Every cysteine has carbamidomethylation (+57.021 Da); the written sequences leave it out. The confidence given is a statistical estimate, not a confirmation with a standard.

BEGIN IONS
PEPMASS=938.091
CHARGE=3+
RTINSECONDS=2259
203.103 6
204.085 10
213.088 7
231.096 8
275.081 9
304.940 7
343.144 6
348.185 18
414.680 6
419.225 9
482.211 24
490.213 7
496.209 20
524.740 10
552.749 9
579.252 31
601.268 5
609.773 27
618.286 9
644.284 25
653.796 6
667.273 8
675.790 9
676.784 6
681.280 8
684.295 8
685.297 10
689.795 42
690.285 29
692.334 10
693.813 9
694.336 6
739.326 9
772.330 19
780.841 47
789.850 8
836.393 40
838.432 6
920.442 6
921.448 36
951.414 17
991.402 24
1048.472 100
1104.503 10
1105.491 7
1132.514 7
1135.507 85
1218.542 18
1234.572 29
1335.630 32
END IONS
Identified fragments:
ion	m/z
y4	348.185
y5	419.225
y6	579.252
y7	692.334
y9	836.393
y10	951.414
y11	1048.472
y11++	524.740
y12	1135.507
y13	1234.572
y14	1335.630
b4	490.213
b6	684.295
b8++	414.680
b9	991.402
b9++	496.209
b10	1104.503
b10++	552.749
b11	1218.542
b11++	609.773
b12++	689.795
b13++	739.326
b14++	789.850
b6-NH3	667.273
b11-NH3++	601.268
b12-NH3++	681.280
b14-H2O++	780.841
internal PD	213.088
internal NC	275.081
What it could be:
1. TNHHGHSGYLNCVTVSPDGSLCASGGK (99%)
Modifications: only the fixed ones
Bond coverage: 17 of 26
Source protein: Small ribosomal subunit protein RACK1 (DPMN_025472, A0A9D4LPD0)
Residues: 182-208
Protein's organism: Dreissena polymorpha
Order not fixed by the main ion series: T1-H4, G5-H6, S7-G8, G19-S20, S24-K27

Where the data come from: Taxon: Dreissena polymorpha. Enzymatic digestion was performed using trypsin. Spectra from Q Exactive.